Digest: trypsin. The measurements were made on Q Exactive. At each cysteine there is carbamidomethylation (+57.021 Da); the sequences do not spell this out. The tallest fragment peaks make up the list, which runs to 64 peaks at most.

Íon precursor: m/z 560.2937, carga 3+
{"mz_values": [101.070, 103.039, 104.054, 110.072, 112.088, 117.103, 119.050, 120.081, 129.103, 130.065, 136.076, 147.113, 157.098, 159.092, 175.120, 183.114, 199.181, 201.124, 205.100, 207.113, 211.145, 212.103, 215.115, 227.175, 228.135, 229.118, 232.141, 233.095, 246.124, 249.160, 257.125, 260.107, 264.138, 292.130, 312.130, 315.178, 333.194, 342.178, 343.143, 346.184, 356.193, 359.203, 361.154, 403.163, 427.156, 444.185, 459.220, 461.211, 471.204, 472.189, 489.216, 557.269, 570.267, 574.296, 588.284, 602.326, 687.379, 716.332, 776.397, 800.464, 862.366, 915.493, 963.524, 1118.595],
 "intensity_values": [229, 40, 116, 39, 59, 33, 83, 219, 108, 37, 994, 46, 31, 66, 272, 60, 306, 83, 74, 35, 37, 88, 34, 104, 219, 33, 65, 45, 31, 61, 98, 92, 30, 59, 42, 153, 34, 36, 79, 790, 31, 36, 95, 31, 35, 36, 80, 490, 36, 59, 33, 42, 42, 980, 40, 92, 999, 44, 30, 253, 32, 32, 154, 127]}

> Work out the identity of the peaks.
175.120 [y1], 232.141 [y2], 346.184 [y3], 461.211 [y4], 574.296 [y5], 687.379 [y6], 800.464 [y7], 963.524 [y8], 228.135 [b3], 356.193 [b4], 588.284 [b6], 215.115 [y2-17], 444.185 [y4-17], 557.269 [y5-17], 570.267 [b6-18], 101.070 [a2], 199.181 [internal LI-28], 201.124 [internal ID-28], 205.100 [internal TM-28], 227.175 [internal LI], 229.118 [internal ID], 233.095 [internal TM], 260.107 [internal MQ], 292.130 [internal QY], 343.143 [internal QTM-18], 361.154 [internal QTM], 489.216 [internal QTMQ], 104.054 [imm(M)], 112.088 [imm(R-17)], 136.076 [imm(Y)]

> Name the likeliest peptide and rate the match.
{"GAVQTMQYLIIDNGR": "confident, 99%"}

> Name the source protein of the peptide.
Metallo-beta-lactamase domain-containing protein (HMPREF9195_00143, A0AA87NWC9, Treponema medium), residues 34 to 48.

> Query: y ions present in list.
y1, y2, y3, y4, y5, y6, y7 and y8.

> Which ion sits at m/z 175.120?
mz=175.120; ion=y1; description=the last residue (R), charge 1+

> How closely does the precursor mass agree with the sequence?
That is an error of +5.0 ppm, since the calculated m/z is 560.2909.